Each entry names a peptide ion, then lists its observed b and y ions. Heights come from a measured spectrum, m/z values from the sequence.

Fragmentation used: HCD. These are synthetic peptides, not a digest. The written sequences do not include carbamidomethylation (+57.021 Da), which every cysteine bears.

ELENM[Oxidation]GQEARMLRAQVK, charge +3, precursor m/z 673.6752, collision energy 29
<pre>
	147.1128|0.11 = y(1)
	243.1339|0.25 = b(2)
	372.1765|0.04 = b(3)
	536.8240|0.16 = y(9)²⁺
	601.3453|0.07 = y(10)²⁺
	665.3746|0.04 = y(11)²⁺
	693.8854|0.83 = y(12)²⁺
	767.4031|0.31 = y(13)²⁺
	824.4245|0.66 = y(14)²⁺
	888.9458|1.00 = y(15)²⁺
</pre>

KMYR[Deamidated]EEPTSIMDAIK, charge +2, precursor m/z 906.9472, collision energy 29
<pre>
	147.1128|0.26 = y(1)
	260.1427|0.09 = b(2)
	260.1969|0.21 = y(2)
	331.2340|0.28 = y(3)
	423.2061|0.14 = b(3)
	446.2609|0.16 = y(4)
	577.3014|0.18 = y(5)
	690.3855|0.07 = y(6)
	709.3338|0.04 = b(5)
	741.8338|0.13 = b(12)²⁺
	777.3795|0.16 = y(13)²⁺
	838.3763|0.15 = b(6)
	975.5179|1.00 = y(9)
	1036.4768|0.03 = b(8)
	1104.5605|0.37 = y(10)
	1123.5088|0.07 = b(9)
	1233.6031|0.93 = y(11)
	1236.5929|0.09 = b(10)
	1390.6882|0.04 = y(12)
	1482.6603|0.11 = b(12)
	1553.6974|0.12 = b(13)
</pre>

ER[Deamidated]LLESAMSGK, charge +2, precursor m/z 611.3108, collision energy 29
<pre>
	147.1128|0.07 = y(1)
	204.1343|0.12 = y(2)
	287.1350|0.20 = b(2)
	291.1663|0.25 = y(3)
	400.2191|0.12 = b(3)
	411.7049|0.07 = y(8)²⁺
	422.2068|0.26 = y(4)
	468.2469|0.03 = y(9)²⁺
	493.2439|0.17 = y(5)
	580.2759|0.79 = y(6)
	709.3185|1.00 = y(7)
	822.4026|0.89 = y(8)
	935.4866|0.87 = y(9)
</pre>

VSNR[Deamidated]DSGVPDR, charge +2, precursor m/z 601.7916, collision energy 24
<pre>
	175.1190|0.04 = y(1)
	187.1077|0.06 = b(2)
	290.1459|0.02 = y(2)
	301.1506|0.03 = b(3)
	359.1617|0.02 = b(7)²⁺
	387.1987|1.00 = y(3)
	451.7200|0.01 = y(8)²⁺
	458.2358|0.06 = b(4)
	486.2671|0.04 = y(4)
	508.7414|0.19 = y(9)²⁺
	543.2885|0.11 = y(5)
	552.2574|0.09 = y(10)²⁺
	573.2627|0.05 = b(5)
	630.3206|0.17 = y(6)
	660.2947|0.01 = b(6)
	717.3162|0.03 = b(7)
	745.3475|0.32 = y(7)
	816.3846|0.14 = b(8)
	902.4326|0.05 = y(8)
	1016.4756|0.04 = y(9)
	1103.5076|0.02 = y(10)
</pre>

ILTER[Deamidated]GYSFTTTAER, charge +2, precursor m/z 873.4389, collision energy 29
<pre>
	175.1190|0.06 = y(1)
	227.1754|0.25 = b(2)
	304.1616|0.04 = y(2)
	328.2231|0.11 = b(3)
	375.1987|0.07 = y(3)
	457.2657|0.07 = b(4)
	476.2463|0.08 = y(4)
	577.2940|0.11 = y(5)
	614.3508|0.03 = b(5)
	645.3097|0.04 = y(11)²⁺
	678.3417|0.22 = y(6)
	709.8309|0.01 = y(12)²⁺
	760.3548|0.04 = y(13)²⁺
	786.3831|0.01 = b(14)²⁺
	816.8969|0.01 = y(14)²⁺
	825.4101|0.21 = y(7)
	834.4356|0.02 = b(7)
	912.4421|0.50 = y(8)
	1075.5055|0.21 = y(9)
	1132.5270|1.00 = y(10)
	1289.6121|0.13 = y(11)
	1418.6547|0.05 = y(12)
	1519.7023|0.07 = y(13)
</pre>